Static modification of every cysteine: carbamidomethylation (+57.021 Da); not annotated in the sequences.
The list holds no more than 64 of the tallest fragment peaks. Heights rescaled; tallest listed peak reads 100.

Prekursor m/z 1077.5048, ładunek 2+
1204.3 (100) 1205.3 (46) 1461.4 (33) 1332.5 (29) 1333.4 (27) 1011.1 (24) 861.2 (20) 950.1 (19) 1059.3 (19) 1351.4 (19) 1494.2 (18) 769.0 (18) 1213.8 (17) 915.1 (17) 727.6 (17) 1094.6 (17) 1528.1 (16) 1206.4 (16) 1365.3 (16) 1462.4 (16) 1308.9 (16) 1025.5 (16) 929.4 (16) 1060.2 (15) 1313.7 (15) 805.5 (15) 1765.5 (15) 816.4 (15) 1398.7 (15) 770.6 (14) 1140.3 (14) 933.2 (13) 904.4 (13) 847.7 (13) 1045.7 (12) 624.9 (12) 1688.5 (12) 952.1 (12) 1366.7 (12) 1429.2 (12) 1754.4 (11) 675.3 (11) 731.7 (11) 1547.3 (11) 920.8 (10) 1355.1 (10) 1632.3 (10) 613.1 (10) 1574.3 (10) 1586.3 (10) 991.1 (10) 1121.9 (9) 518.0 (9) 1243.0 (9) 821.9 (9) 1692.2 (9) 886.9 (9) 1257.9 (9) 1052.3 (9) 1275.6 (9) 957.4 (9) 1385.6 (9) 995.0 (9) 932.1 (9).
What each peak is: 518.0: y4, 613.1: y5-H2O, 861.2: y7, 933.2: b9-NH3, 950.1: b9, 1204.3: y10, 1205.3: y10 isotope, 1332.5: y11, 1333.4: y11 isotope, 1461.4: y12, 1462.4: y12 isotope, 1688.5: y14, 1765.5: b16
Possible peptides:
* SFSGSNLEQPM[Oxidation]VTELEVDR, probability 0.90
Mods: oxidation on M11
Chemical formula: C90H144N24O35S
Theoretical neutral mass: 2152.9947 Da
Precursor mass error: +0.2 ppm
Bond coverage: 7 of 18
Protein: Uncharacterized protein (KP509_07G019100, A0A8T2UCG8)
Location: 641-659
Species: Ceratopteris richardii
Measured neutral mass: 2152.995 Da

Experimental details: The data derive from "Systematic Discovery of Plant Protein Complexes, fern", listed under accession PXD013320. This one is from Ceratopteris richardii. The sample: run type: fraction series; material: frond extract; extract: native extract, size exclusion chromatography. Proteins were digested with trypsin. Acquired on Orbitrap Fusion. Low-resolution MS/MS; allow 0.5 m/z on fragment masses.